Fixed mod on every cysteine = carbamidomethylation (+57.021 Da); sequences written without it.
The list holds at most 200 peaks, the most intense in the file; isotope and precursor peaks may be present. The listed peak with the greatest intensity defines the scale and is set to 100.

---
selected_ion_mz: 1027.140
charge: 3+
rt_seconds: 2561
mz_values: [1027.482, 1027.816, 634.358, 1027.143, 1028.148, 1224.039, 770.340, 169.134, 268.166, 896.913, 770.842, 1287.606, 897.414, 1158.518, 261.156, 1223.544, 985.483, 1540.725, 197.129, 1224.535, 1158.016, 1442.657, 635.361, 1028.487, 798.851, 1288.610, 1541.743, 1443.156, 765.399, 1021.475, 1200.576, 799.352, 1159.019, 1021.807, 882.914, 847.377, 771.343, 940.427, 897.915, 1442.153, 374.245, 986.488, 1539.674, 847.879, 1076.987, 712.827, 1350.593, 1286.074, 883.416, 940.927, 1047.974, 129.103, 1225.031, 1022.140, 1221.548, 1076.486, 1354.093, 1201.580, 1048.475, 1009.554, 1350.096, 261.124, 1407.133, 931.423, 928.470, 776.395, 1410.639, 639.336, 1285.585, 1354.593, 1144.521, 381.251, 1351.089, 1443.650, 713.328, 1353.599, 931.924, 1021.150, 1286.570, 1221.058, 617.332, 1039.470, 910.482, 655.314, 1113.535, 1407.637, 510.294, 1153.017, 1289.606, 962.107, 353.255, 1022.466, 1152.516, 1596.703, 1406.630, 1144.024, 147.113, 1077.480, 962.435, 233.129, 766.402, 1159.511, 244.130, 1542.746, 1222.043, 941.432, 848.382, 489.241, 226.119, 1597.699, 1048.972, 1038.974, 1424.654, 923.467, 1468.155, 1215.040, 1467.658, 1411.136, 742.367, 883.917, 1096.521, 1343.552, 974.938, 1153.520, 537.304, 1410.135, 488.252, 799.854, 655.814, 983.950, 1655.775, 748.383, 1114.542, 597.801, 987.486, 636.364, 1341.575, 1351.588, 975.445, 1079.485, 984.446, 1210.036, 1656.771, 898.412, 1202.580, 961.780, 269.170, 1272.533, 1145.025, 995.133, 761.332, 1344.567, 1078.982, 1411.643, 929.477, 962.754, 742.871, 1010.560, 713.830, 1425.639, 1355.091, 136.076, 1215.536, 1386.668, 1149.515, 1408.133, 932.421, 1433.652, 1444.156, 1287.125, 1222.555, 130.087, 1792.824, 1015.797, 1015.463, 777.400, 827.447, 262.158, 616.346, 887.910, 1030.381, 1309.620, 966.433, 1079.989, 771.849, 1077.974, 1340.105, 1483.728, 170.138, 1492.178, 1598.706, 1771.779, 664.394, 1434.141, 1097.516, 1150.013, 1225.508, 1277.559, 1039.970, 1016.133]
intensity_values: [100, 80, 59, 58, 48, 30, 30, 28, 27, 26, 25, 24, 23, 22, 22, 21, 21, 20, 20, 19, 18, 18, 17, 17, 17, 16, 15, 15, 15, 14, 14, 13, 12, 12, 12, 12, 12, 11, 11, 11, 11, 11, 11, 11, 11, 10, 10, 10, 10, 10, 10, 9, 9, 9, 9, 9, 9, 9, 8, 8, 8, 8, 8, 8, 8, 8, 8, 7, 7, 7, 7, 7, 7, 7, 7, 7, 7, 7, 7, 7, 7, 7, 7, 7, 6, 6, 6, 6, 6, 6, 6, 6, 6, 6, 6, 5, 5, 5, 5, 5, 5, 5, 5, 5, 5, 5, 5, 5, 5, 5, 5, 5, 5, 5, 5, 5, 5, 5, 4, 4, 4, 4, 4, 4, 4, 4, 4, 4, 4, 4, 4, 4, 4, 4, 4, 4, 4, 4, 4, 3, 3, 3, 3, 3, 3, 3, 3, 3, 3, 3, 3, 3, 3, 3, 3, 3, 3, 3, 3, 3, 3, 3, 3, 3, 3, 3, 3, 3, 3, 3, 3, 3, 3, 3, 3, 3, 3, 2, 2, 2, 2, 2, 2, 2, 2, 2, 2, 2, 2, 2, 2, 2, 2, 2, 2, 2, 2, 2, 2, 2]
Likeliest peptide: PVALEEHFRDDDDGPVSSQGYMPYLNK 99%
Mods: none; Molecular formula: C135H199N35O46S; Theoretical neutral mass: 3078.4029 Da; Bonds covered: 24 of 26; From protein: Differentially expressed in FDCP 6 homolog (DEF6, Q9H4E7); Measured neutral mass: 3078.398 Da; Order not fixed by the main ion series: P1-V2, R9-D10
Fragment matches: 129.103 = y1-H2O; 130.087 = y1-NH3; 136.076 = imm. Y; 147.113 = y1; 169.134 = a2; 170.138 = a2 iso1; 197.129 = b2; 233.129 = internal PY-CO; 244.130 = y2-NH3; 261.124 = internal PY; 261.156 = y2; 262.158 = y2 iso1; 268.166 = b3; 269.170 = b3 iso1; 353.255 = a4; 374.245 = y3; 381.251 = b4; 488.252 = internal PYLN; 510.294 = b5; 537.304 = y4; 597.801 = b10²⁺; 617.332 = y5-NH3; 634.358 = y5; 635.361 = y5 iso1; 636.364 = y5 iso2; 639.336 = b6; 655.314 = b11²⁺; 655.814 = b11²⁺ iso1; 712.827 = b12²⁺; 713.328 = b12²⁺ iso1; 713.830 = b12²⁺ iso2; 742.367 = y13²⁺; 742.871 = y13²⁺ iso1; 761.332 = b13-H2O²⁺; 765.399 = y6; 766.402 = y6 iso1; 770.340 = b13²⁺; 770.842 = b13²⁺ iso1; 771.343 = b13²⁺ iso2; 771.849 = b13²⁺ iso3; 776.395 = b7; 777.400 = b7 iso1; 798.851 = b14²⁺; 799.352 = b14²⁺ iso1; 799.854 = b14²⁺ iso2; 847.377 = b15²⁺; 847.879 = b15²⁺ iso1; 848.382 = b15²⁺ iso2; 887.910 = b16-H2O²⁺; 896.913 = b16²⁺; 897.414 = b16²⁺ iso1; 897.915 = b16²⁺ iso2; 898.412 = b16²⁺ iso3; 923.467 = b8; 928.470 = y7; 929.477 = y7 iso1; 931.423 = b17-H2O²⁺; 931.924 = b17-H2O²⁺ iso1; 932.421 = b17-H2O²⁺ iso2; 940.427 = b17²⁺; 940.927 = b17²⁺ iso1; 941.432 = b17²⁺ iso2; 974.938 = b18-H2O²⁺; 975.445 = b18-H2O²⁺ iso1; 983.950 = b18²⁺; 984.446 = b18²⁺ iso1; 985.483 = y8; 986.488 = y8 iso1; 987.486 = y8 iso2; 1021.475 = parent-NH3³⁺; 1021.807 = parent-NH3³⁺ iso1; 1022.140 = parent-NH3³⁺ iso2; 1022.466 = parent-NH3³⁺ iso3; 1027.143 = parent³⁺; 1027.482 = parent³⁺ iso1; 1027.816 = parent³⁺ iso2; 1028.148 = parent³⁺ iso3; 1038.974 = b19-H2O²⁺; 1039.470 = b19-NH3²⁺; 1039.970 = b19-NH3²⁺ iso1; 1047.974 = b19²⁺; 1048.475 = b19²⁺ iso1; 1048.972 = b19²⁺ iso2; 1076.486 = b20²⁺; 1076.987 = b20²⁺ iso1; 1077.480 = b20²⁺ iso2; 1077.974 = b20²⁺ iso3; 1078.982 = y19²⁺; 1079.485 = y19²⁺ iso1; 1079.989 = y19²⁺ iso2; 1096.521 = y9-NH3; 1097.516 = y9-NH3 iso1; 1113.535 = y9; 1114.542 = y9 iso1; 1152.516 = y20²⁺; 1153.017 = y20²⁺ iso1; 1153.520 = y20²⁺ iso2; 1158.016 = b21²⁺; 1158.518 = b21²⁺ iso1; 1159.019 = b21²⁺ iso2; 1159.511 = b21²⁺ iso3; 1200.576 = y10; 1201.580 = y10 iso1; 1202.580 = y10 iso2; 1221.058 = y21²⁺; 1223.544 = b22²⁺; 1224.039 = b22²⁺ iso1; 1224.535 = b22²⁺ iso2; 1225.031 = b22²⁺ iso3; 1287.606 = y11; 1288.610 = y11 iso1; 1289.606 = y11 iso2; 1309.620 = b11; 1341.575 = y23-NH3²⁺; 1350.096 = y23²⁺; 1350.593 = y23²⁺ iso1; 1351.089 = y23²⁺ iso2; 1351.588 = y23²⁺ iso3; 1353.599 = b24²⁺; 1354.093 = b24²⁺ iso1; 1354.593 = b24²⁺ iso2; 1355.091 = b24²⁺ iso3; 1386.668 = y12; 1406.630 = y24²⁺; 1407.133 = y24²⁺ iso1; 1407.637 = y24²⁺ iso2; 1408.133 = y24²⁺ iso3; 1410.135 = b25²⁺; 1410.639 = b25²⁺ iso1; 1411.136 = b25²⁺ iso2; 1411.643 = b25²⁺ iso3; 1424.654 = b12; 1442.153 = y25²⁺; 1442.657 = y25²⁺ iso1; 1443.156 = y25²⁺ iso2; 1443.650 = y25²⁺ iso3; 1483.728 = y13; 1539.674 = b13; 1596.703 = b14; 1597.699 = b14 iso1; 1598.706 = b14 iso2; 1655.775 = y15; 1656.771 = y15 iso1; 1792.824 = b16

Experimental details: The biological source of the sample is Homo sapiens. Note that fragmentation was by HCD.